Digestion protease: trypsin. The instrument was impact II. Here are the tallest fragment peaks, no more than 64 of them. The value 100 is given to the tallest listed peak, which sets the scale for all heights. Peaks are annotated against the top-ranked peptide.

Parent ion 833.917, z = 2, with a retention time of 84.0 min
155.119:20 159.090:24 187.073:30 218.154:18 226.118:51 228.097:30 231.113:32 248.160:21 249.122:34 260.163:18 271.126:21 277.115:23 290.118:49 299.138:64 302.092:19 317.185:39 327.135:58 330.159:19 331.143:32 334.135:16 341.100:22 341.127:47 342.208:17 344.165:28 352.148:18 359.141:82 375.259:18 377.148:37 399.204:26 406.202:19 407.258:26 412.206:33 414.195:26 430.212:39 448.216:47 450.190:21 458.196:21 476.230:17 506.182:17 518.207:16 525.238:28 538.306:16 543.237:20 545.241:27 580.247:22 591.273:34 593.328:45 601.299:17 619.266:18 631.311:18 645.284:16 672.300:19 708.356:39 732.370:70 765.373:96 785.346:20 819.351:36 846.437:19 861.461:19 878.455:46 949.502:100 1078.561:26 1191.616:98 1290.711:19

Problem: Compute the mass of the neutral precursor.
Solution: 1665.819 Da, where the mass equals 2 times (m/z − 1.00728).

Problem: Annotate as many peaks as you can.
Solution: b3 at 290.118 | b4-H2O at 359.141 | b4 at 377.148 | y3 at 407.258 | y5 at 593.328 | y6 at 708.356 | y7 at 765.373 | y8 at 878.455 | y9 at 949.502 | y10 at 1078.561 | y11 at 1191.616 | y12 at 1290.711

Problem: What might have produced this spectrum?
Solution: MGTSVLEALGDGEFIK (99%)

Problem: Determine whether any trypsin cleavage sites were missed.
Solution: None.